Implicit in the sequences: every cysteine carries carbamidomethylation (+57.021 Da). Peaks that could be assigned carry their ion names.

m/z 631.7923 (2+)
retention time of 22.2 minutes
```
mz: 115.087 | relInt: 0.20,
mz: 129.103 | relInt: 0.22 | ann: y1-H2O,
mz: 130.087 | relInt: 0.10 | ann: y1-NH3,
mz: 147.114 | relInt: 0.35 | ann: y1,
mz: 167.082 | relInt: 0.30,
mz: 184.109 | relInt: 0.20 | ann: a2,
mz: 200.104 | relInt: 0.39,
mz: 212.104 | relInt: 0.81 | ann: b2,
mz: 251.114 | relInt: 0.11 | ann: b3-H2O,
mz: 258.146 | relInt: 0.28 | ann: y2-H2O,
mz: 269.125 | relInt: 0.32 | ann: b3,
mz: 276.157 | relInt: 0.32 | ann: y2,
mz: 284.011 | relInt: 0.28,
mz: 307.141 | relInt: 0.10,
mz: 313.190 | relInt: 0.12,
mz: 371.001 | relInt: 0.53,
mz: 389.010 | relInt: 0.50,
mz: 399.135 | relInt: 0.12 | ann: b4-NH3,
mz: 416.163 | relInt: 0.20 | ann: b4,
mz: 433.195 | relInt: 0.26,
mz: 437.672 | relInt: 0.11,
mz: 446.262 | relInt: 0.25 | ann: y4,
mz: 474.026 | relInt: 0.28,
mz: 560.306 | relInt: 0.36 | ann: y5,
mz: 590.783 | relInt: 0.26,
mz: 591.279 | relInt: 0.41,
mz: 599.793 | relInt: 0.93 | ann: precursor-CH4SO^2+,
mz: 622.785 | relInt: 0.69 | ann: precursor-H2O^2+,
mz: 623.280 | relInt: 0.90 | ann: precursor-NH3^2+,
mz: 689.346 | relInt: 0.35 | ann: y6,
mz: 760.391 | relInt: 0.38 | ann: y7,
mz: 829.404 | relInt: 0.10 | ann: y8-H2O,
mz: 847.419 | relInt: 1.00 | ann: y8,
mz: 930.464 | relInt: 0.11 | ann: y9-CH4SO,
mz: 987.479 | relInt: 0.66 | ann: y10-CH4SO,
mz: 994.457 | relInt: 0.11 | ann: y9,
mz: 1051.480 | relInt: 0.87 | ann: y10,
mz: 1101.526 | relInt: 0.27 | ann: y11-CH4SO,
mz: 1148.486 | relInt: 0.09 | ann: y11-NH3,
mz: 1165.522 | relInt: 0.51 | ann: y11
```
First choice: PNGM(+15.99)SAENGLEK
Probability: 0.99
Other possibilities: none
Modifications: oxidation on M4
Formula: C50H83N15O21S
Protein match: Rho GTPase-activating protein 7 (DLC1, Q96QB1)
Location: 285-296
Precursor neutral mass: 1261.570 Da
Residues whose order the peaks leave open: G9-L10

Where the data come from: The biological material was derived from Homo sapiens. Tandem mass spectra were obtained by HCD.